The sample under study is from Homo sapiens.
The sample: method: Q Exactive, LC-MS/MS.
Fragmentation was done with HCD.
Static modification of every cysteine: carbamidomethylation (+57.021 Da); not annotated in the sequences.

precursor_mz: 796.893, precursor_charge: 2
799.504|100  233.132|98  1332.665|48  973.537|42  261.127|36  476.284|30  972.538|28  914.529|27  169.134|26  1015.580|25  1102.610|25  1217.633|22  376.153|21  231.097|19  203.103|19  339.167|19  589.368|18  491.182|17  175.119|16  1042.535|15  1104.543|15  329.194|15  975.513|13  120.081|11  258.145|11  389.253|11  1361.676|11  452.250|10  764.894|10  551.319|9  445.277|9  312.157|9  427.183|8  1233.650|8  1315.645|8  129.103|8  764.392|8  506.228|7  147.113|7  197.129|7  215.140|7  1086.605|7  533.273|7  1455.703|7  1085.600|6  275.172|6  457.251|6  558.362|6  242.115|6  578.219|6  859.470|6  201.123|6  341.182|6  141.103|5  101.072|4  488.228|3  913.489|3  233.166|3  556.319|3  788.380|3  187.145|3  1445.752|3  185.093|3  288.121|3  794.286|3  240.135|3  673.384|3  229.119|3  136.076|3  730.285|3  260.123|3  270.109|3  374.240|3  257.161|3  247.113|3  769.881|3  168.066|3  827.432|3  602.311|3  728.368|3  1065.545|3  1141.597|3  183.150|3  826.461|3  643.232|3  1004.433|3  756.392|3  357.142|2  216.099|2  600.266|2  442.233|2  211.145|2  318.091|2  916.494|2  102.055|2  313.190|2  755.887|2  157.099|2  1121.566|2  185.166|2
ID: M(ox)IDDSTDPILSTIR
Chance of being right: 99%
Runners-up: none found
Chemical formula: C66H113N17O26S; Calculated monoisotopic mass: 1591.7763 Da; Intensity explained: 55%
Assigned peaks: 175.119 is y1 +R; 389.253 is y3 +TI; 476.284 is y4 +S; 589.368 is y5 +L; 799.504 is y7 +PI; 914.529 is y8 +D; 1015.580 is y9 +T; 1102.610 is y10 +S; 1217.633 is y11 +D; 1332.665 is y12 +D; 1445.752 is y13 +I; 261.127 is b2 +M(ox)I; 376.153 is b3 +D; 491.182 is b4 +D; 578.219 is b5 +S; 794.286 is b7 +TD; 1004.433 is b9 +PI; 1315.645 is y12-NH3; 197.129 is b2-CH4SO; 312.157 is b3-CH4SO; 427.183 is b4-CH4SO; 730.285 is b7-CH4SO; 233.132 is a2; 764.894 is parent-CH4SO++; 788.380 is parent-NH3++; 183.150 is int. PI-CO; 187.145 is int. TI-CO; 201.123 is int. LS; 211.145 is int. PI; 215.140 is int. TI; 229.119 is int. ID; 318.091 is int. DDS